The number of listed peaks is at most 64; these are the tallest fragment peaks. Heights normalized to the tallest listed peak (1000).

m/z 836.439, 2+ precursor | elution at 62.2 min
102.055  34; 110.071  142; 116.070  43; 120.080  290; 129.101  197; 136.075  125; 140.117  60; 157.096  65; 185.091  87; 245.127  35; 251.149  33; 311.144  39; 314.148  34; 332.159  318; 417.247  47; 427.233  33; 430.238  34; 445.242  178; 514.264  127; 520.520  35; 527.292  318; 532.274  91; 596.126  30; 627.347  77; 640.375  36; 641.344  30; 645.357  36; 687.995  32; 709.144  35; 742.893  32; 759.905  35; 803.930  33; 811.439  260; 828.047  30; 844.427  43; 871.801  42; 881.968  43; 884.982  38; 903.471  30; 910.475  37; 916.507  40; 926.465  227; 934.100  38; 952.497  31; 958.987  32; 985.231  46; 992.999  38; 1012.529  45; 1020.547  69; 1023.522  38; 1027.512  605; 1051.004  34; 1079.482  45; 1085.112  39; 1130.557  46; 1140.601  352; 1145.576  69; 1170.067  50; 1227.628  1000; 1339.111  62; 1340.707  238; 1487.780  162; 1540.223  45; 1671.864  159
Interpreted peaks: 116.070 y1 | 120.080 imm F | 157.096 a2 | 185.091 b2 | 245.127 internal PF | 314.148 b3-18 | 332.159 b3 | 417.247 a4 | 427.233 b4-18 | 430.238 y4 | 445.242 b4 | 514.264 y10^2+ | 527.292 y5 | 532.274 b5 | 627.347 b6-18 | 640.375 y6 | 645.357 b6 | 811.439 y8 | 926.465 y9 | 1027.512 y10 | 1140.601 y11 | 1145.576 b11 | 1227.628 y12 | 1340.707 y13 | 1487.780 y14 | 1671.864 p
Assignment: SPFLSITDGNLPGTRP
Reliability: 0.99
Other candidates: none found
Mods: none | Elemental formula: C74H118N20O24 | Monoisotopic mass: 1670.8628 Da | Intensity explained: 73% | Bonds covered: 11 of 15 | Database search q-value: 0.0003 | Protein: Myeloid leukemia factor 2 (MLF2, F1MYV8) | Residues: 38-53 | Taxon: Bos taurus | Observed mass: 1670.863 Da

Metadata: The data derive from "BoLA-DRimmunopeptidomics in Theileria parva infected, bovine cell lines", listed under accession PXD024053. The sample was sourced from Bos taurus. Measurement was carried out with no protease digestion.